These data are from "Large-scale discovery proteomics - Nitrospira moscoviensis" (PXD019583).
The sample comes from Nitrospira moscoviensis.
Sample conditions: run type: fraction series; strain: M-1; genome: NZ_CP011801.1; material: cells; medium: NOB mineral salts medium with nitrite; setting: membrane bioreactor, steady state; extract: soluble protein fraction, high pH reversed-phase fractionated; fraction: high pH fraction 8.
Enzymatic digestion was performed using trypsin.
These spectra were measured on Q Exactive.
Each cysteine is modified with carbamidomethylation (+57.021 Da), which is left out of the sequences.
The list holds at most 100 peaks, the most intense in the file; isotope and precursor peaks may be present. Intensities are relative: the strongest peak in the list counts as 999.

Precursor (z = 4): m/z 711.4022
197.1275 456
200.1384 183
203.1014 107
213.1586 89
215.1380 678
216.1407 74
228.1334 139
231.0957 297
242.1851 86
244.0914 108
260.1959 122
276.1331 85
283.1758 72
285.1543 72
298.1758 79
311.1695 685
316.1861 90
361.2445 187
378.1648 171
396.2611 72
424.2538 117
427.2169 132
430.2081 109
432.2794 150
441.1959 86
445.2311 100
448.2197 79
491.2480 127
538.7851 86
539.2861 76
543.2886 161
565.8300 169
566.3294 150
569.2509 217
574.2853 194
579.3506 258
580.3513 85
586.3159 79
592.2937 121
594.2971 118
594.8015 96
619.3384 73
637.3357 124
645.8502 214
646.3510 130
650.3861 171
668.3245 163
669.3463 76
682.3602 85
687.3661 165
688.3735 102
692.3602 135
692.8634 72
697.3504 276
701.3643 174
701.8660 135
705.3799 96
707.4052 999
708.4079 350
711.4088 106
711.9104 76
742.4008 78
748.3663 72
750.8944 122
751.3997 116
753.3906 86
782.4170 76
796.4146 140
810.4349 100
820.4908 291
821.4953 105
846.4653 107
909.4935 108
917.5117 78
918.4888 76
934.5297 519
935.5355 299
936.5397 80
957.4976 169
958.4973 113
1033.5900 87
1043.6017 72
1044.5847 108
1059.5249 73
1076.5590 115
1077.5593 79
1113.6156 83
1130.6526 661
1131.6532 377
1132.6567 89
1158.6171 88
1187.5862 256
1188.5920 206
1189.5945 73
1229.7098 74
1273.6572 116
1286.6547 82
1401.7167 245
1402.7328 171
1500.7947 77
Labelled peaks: 707.41 = y7+, 311.17 = internal-PVN, 215.14 = b2+, 1130.65 = y11+, 934.53 = y9+, 197.13 = b2-H2O+, 1131.65 = y11+ M+1, 708.41 = y7+ M+1, 935.54 = y9+ M+1, 231.10 = internal-TE, 820.49 = y8+, 579.35 = y5+, 1401.72 = b12+, 569.25 = internal-PIDDQ, 574.29 = b5-H2O+, 361.24 = y3+, 200.14 = internal-QV-CO, 701.36 = b12++, 650.39 = y6+, 378.16 = internal-TEF, 565.83 = y11++, 687.37 = b6-H2O+, 668.32 = internal-PIDDQV, 566.33 = y11++ M+1, 432.28 = y4+, 228.13 = internal-QV, 692.36 = b12-H2O++, 701.87 = b12++ M+1, 427.22 = b4-H2O+, 491.25 = internal-ITEF, 637.34 = b11++, 260.20 = y2+, 750.89 = b13++, 592.29 = b5+, 424.25 = internal-PVNL, 751.40 = b13++ M+1, 1273.66 = b11+, 244.09 = internal-DQ, 203.10 = internal-TE-CO, 821.50 = y8+ M+1, 688.37 = b6-H2O+ M+1, 445.23 = b4+, 705.38 = b6+, 316.19 = b3+, 213.16 = internal-VL, 1132.66 = y11+ M+2, 1033.59 = y10+, 441.20 = internal-PIDD, 242.19 = y2-H2O+, 276.13 = internal-GAF, 580.35 = y5+ M+1, 1113.62 = y11-NH3+, 936.54 = y9+ M+2, 298.18 = b3-H2O+, 917.51 = y9-NH3+, 1500.79 = b13+, 216.14 = b2+ M+1, 1229.71 = y12+, 692.86 = b12-H2O++ M+1, 1043.60 = b9+, 285.15 = internal-NLG
ID: TITEFLKPIDDQVLVPVNLGAFATIK
Confidence in the match: high, 99%
Not ruled out: -
Mods: none
Molecular formula: C133H216N30O38
Cleavages seen: 20 of 25
Protein: Uncharacterized protein (NITMOv2_4428, A0A0K2GIL4)
Location: 259-284
Species: Nitrospira moscoviensis
Order taken from the database: T1-I2, K7-I9, I25-K26